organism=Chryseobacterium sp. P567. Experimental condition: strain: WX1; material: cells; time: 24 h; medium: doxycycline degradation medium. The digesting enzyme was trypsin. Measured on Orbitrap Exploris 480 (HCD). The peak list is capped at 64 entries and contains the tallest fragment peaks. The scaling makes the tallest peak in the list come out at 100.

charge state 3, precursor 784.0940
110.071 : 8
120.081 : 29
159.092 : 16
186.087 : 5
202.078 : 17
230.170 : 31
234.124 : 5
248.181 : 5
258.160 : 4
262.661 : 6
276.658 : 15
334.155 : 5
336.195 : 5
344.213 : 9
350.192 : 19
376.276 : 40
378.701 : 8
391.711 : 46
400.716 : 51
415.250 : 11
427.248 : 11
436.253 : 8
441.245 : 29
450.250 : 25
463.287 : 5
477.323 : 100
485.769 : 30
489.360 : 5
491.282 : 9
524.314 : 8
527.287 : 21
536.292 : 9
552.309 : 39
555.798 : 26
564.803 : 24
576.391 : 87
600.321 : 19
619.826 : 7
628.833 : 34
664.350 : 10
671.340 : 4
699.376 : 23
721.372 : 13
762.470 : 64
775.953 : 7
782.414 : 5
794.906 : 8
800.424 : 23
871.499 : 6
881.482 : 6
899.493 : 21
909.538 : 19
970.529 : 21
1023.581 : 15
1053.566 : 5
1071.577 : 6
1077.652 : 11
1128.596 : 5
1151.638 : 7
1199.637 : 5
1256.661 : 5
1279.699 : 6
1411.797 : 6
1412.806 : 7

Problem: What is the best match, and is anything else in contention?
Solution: [TMT6plex]-ANHFTVATGAGANFWVTK[TMT6plex] 99%

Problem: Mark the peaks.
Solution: immonium H 110.07 | immonium F 120.08 | immonium W 159.09 | int(AN) 186.09 | whole tag 230.17 | b3²⁺ 276.66 | int(FW) 334.16 | b4²⁺ 350.19 | y1 376.28 | b5-H2O²⁺ 391.71 | b5²⁺ 400.72 | b2 415.25 | b6-H2O²⁺ 441.25 | b6²⁺ 450.25 | y2 477.32 | b7²⁺ 485.77 | a3 524.31 | b8-H2O²⁺ 527.29 | b8²⁺ 536.29 | b3 552.31 | b9-H2O²⁺ 555.80 | b9²⁺ 564.80 | y3 576.39 | b10²⁺ 600.32 | b11-H2O²⁺ 619.83 | b11²⁺ 628.83 | b12²⁺ 664.35 | b4 699.38 | b13²⁺ 721.37 | y4 762.47 | b5-H2O 782.41 | b14²⁺ 794.91 | b5 800.42 | a6 871.50 | b6-H2O 881.48 | b6 899.49 | y5 909.54 | b7 970.53 | y6 1023.58 | b8-H2O 1053.57 | b8 1071.58 | b9 1128.60 | y8 1151.64 | b10 1199.64 | b11 1256.66 | y10 1279.70

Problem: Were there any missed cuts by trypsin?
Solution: None.

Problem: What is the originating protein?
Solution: OmpA family protein (EU348_11990, A0A411DNB2, Chryseobacterium indologenes), residues 176 to 193.